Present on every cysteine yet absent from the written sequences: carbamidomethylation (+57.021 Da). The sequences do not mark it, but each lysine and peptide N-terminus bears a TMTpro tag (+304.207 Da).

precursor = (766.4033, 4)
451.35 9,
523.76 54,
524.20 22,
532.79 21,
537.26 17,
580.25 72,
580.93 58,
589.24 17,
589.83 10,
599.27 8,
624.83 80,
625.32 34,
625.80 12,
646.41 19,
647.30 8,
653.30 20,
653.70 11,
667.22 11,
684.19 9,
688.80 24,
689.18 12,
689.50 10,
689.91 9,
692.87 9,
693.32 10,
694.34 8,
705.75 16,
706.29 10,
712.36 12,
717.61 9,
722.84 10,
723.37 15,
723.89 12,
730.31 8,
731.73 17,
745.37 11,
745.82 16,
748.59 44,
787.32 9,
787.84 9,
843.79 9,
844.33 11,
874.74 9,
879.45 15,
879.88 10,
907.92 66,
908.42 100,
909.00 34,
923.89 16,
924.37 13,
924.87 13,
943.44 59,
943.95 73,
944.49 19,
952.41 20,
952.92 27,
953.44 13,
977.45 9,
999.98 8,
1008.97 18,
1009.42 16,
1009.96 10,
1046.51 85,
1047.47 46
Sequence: GQGVSDESIAGALEEVGLPADLIQYAR (90%)
Mods: only the fixed ones | Calculated monoisotopic mass: 3061.5892 Da | Precursor error: -1.7 ppm | Explained intensity: 31% | Backbone bonds with an ion: 12 of 26 | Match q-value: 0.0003 | Neutral mass: 3061.584 Da
Ions assigned: 908.42 is y17(2+); 1046.51 is y9; 943.44 is y18(2+); 1047.47 is y9 13C; 952.41 is b17(2+); 646.41 is b4; 1008.97 is b18(2+); 537.26 is y4; 923.89 is b16(2+); 879.45 is y16(2+); 745.37 is b13(2+) or y6-H2O; 722.84 is y13(2+); 874.74 is b15(2+); 977.45 is b7; 787.32 is y14(2+); 647.30 is b4 13C

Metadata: The analysed material came from Streptomyces formicae. Sample details: material: whole-cell biomass; medium: SFM agar; time: 5 days growth. Digestion protease: trypsin. Acquired on Orbitrap Eclipse with CID. The fragment scans are low resolution (about ±0.5 m/z).